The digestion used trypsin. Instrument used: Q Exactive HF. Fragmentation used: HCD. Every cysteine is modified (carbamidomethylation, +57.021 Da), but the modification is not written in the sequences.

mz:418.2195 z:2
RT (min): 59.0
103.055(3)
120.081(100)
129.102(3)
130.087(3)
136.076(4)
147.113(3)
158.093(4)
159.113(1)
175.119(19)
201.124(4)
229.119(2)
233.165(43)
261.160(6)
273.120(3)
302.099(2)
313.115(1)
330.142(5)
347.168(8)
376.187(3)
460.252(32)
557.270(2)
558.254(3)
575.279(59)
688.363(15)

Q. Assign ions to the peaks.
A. 120.081 = immonium F; 158.093 = y_1-NH3+; 175.119 = y_1+; 201.124 = internal LD-CO; 229.119 = internal LD; 233.165 = a_2+; 261.160 = b_2+; 273.120 = y_2-NH3+; 330.142 = y_3-NH3+; 347.168 = y_3+; 376.187 = b_3+; 460.252 = y_4+; 557.270 = y_5-H2O+; 558.254 = y_5-NH3+; 575.279 = y_5+; 688.363 = y_6+

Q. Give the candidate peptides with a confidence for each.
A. FLDLGDR
Confidence: almost certain, 99%
Competing matches: n/a